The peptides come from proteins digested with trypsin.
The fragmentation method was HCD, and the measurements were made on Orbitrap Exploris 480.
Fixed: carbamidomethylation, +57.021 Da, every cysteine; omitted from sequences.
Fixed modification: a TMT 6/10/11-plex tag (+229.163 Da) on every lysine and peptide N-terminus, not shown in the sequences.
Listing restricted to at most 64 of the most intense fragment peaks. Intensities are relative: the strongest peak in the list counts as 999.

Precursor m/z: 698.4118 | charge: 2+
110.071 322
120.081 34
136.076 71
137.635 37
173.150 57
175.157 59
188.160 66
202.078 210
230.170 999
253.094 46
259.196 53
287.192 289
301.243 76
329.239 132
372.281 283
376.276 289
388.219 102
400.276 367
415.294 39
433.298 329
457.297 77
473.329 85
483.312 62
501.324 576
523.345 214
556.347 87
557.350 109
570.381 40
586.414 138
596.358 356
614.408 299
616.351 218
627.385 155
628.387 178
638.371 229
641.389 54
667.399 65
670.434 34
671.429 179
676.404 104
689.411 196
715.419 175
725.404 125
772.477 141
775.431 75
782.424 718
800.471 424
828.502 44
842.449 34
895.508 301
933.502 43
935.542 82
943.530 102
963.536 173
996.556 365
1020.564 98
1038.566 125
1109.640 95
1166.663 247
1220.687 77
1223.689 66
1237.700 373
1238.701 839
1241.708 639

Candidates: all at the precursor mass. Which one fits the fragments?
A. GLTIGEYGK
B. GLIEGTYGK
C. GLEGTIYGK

A - GLTIGEYGK. b and y ion matches: 16 for A, 10 for B and 10 for C.

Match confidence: 0.90
Peak assignments: 136.076 is Y immonium, 230.170 is tag ion, 259.196 is a1, 287.192 is b1, 372.281 is a2, 376.276 is y1, 400.276 is b2, 433.298 is y2, 473.329 is a3, 483.312 is b3-H2O, 501.324 is b3, 586.414 is a4, 596.358 is y3, 614.408 is b4, 671.429 is b5, 689.411 is precursor-H2O++, 725.404 is y4, 772.477 is a6, 782.424 is y5, 800.471 is b6, 895.508 is y6, 935.542 is a7, 963.536 is b7, 996.556 is y7, 1020.564 is b8, 1109.640 is y8